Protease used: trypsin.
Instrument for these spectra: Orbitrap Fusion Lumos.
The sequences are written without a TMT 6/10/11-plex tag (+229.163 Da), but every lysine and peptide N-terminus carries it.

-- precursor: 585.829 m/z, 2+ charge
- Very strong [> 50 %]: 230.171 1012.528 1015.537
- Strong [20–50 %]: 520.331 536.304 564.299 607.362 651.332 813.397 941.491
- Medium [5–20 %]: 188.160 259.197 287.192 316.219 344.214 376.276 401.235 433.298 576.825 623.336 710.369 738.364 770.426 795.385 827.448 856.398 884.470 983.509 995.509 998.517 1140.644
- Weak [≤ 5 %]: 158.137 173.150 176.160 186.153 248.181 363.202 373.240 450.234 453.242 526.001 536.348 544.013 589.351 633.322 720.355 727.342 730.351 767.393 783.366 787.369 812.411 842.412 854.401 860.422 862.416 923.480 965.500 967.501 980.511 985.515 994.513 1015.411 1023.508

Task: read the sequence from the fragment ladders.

The neutral mass calculated from the precursor m/z 585.829 and charge 2+ is 1169.643 Da.

The y series is read from the C-terminus and starts from water plus a proton (19.018):
y1 376.276: +357.258 = K(+229.16)
y2 433.298: +57.022 = G
y3 520.331: +87.033 = S
y4 607.362: +87.031 = S
y5 770.426: +163.064 = Y
y6 827.448: +57.022 = G
y7 884.470: +57.022 = G
Between the last y ion and the whole peptide (MH+): 286.18 = G with the terminal +229.16

b ladder, read from the N-terminal end, beginning with a proton (1.007):
b1 287.192: +286.185 = G with the terminal +229.16
b2 344.214: +57.022 = G
b3 401.235: +57.021 = G
b4 564.299: +163.064 = Y
b5 651.332: +87.033 = S
b6 738.364: +87.032 = S
b7 795.385: +57.021 = G
How far from the last b ion to MH+ minus water? 357.26 = K(+229.16)

Result: GGGYSSGK, 1169.645 Da (calculated).

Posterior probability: 0.99
Annotated peaks:
230.171: whole tag
564.299: b4
607.362: y4
520.331: y3
536.304: a4
651.332: b5
433.298: y2
576.825: precursor-H2O++
884.470: y7
738.364: b6
401.235: b3
287.192: b1
376.276: y1
795.385: b7
827.448: y6
770.426: y5
344.214: b2
623.336: a5
710.369: a6
259.197: a1
316.219: a2
373.240: a3
720.355: b6-H2O
633.322: b5-H2O
589.351: y4-H2O
767.393: a7